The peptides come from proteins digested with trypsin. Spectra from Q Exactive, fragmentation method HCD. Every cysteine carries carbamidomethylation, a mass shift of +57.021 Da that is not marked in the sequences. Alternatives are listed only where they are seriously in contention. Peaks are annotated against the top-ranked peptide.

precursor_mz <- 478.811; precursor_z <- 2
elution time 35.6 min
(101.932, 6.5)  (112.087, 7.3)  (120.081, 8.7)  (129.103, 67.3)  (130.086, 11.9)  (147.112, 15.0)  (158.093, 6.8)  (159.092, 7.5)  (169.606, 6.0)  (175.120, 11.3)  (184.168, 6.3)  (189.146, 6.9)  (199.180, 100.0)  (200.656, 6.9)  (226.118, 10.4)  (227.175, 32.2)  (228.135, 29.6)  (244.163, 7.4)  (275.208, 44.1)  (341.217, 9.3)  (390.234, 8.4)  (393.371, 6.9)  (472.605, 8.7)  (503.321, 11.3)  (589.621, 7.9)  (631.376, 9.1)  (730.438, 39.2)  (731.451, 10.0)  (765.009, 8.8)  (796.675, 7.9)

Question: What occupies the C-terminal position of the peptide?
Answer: Lysine [K].

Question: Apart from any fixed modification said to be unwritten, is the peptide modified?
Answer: Nope.

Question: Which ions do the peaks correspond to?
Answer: y1 at 147.11; y2 at 275.21; y3 at 390.23; y4 at 503.32; y5 at 631.38; y6 at 730.44; b2 at 227.18; y1-H2O at 129.10; y1-NH3 at 130.09; a2 at 199.18; internal-VQ at 228.14; internal-IVQ at 341.22

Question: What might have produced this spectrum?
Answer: LIVQLDKK, 99%

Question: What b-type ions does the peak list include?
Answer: b2.

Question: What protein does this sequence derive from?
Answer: Sodium-dependent phosphate transport protein 2B (SLC34A2, O95436), residues 274 to 281.

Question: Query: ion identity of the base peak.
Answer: The signal at m/z 199.180 corresponds to a2, namely the first 2 residues (LI), charge 1+, minus CO.